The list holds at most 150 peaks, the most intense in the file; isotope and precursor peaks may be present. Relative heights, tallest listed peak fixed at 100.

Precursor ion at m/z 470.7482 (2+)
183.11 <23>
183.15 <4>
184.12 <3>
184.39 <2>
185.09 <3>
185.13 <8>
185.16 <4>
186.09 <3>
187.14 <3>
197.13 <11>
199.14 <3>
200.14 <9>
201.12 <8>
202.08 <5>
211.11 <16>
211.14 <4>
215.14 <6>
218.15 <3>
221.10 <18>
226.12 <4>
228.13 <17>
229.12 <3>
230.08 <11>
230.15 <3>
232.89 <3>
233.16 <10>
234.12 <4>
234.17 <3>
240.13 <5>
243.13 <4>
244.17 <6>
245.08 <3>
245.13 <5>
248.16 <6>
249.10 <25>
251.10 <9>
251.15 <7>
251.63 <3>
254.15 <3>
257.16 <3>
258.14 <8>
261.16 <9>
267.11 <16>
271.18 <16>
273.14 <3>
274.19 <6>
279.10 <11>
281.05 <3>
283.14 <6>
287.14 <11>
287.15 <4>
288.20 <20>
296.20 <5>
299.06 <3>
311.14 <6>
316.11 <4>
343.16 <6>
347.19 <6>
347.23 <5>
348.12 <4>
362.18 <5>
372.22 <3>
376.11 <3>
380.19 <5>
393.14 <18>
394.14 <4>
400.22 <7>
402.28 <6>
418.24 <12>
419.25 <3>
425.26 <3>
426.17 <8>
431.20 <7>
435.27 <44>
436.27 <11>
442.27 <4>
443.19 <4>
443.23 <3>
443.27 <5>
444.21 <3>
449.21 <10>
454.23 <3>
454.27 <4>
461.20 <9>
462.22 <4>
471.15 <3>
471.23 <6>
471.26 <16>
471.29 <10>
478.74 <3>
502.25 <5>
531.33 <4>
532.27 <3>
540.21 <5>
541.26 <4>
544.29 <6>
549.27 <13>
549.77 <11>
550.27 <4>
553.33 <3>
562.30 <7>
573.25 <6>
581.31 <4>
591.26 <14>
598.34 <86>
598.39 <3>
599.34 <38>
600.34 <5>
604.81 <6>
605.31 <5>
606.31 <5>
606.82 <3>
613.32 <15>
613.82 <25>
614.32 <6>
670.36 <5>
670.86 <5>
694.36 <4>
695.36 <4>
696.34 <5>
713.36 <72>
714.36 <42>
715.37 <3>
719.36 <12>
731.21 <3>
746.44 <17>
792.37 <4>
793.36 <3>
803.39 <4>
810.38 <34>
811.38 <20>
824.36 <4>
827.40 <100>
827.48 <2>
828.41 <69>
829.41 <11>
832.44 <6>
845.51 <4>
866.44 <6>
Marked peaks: 200.14 = a2 | 202.08 = internal ND-CO | 211.11 = b2-NH3 | 228.13 = b2 | 230.08 = internal ND | 233.16 = internal FI-CO | 234.17 = internal FI-CO isotope | 251.10 = internal DY-CO | 261.16 = internal FI | 271.18 = y2-NH3 | 279.10 = internal DY | 283.14 = internal YF-CO | 288.20 = y2 | 311.14 = internal YF | 343.16 = b3 | 393.14 = internal NDY | 394.14 = internal NDY isotope | 418.24 = y3-NH3 | 419.25 = y3-NH3 isotope | 426.17 = internal DYF | 435.27 = y3 | 436.27 = y3 isotope | 540.21 = internal NDYF | 581.31 = y4-NH3 | 598.34 = y4 | 599.34 = y4 isotope | 600.34 = y4 2nd isotope | 696.34 = y5-NH3 | 713.36 = y5 | 714.36 = y5 isotope | 715.37 = y5 2nd isotope | 810.38 = y6-NH3 | 811.38 = y6-NH3 isotope | 827.40 = y6 | 828.41 = y6 isotope | 829.41 = y6 2nd isotope
Candidate: INDYFIR, very strong, 99%
Mods: none; Formula: C44H65N11O12; Mass error: +0.5 ppm; Intensity explained: 54%; Protein: IscU protein (iscU, Q8KB04); Protein positions: 126-132; Protein's organism: Chlorobaculum tepidum; Peptide ends: one end was not made by the enzyme; Order not shown by the fragments: I6-R7

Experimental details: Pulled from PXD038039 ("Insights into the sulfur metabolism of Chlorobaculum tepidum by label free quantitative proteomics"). Sample: Chlorobaculum tepidum TLS. Recorded for this sample: material: whole cell lysate; time: 40 hours post incubation. Digested with trypsin. Fragmentation by HCD.